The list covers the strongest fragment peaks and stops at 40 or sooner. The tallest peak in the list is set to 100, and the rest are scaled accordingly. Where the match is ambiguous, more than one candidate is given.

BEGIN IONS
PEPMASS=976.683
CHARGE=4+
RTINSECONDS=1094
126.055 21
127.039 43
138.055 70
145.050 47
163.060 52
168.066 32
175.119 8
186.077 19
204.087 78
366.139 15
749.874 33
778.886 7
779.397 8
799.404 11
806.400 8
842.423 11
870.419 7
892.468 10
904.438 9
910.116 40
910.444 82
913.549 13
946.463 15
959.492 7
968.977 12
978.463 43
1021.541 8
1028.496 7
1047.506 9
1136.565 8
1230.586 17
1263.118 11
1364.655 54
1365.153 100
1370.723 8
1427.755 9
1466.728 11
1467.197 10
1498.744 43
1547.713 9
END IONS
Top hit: WFHN(HexNAc2Hex6)ESLIPHQDANYVIQSAR 90%
Theoretical neutral mass: 3902.7004 Da
Matched intensity: 62%
Protein match: Low affinity immunoglobulin gamma Fc region receptor III-A (Fcgr4, A0A0B4J1G0)
Location: 59-79
Organism: Mus musculus
Order taken from the database: W1-L7, P9-Q11, A13-A20
Marked peaks: 138.055 [ox HexNAc fragment], 168.066 [ox HexNAc-2H2O], 175.119 [y1], 186.077 [ox HexNAc-H2O], 204.087 [ox HexNAc], 366.139 [ox HexHexNAc], 749.874 [y13++], 806.400 [y14++], 842.423 [Y0+++], 910.116 [Y1+++], 910.444 [Y1+++ M+1], 1021.541 [y9], 1136.565 [y10], 1263.118 [Y0++], 1364.655 [Y1++], 1365.153 [Y1++ M+1], 1498.744 [y13]

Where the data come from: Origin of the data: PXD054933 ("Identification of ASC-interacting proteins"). Organism of origin: Mus musculus. Sample details: material: bone marrow-derived macrophages; genotype: Asc knockout; treatment: LPS plus ATP; dose: LPS 500 ng/mL, ATP 5 mM; extract: anti-ASC immunoprecipitation. For digestion, trypsin was used. Fragmentation: HCD; instrument: Q Exactive HF.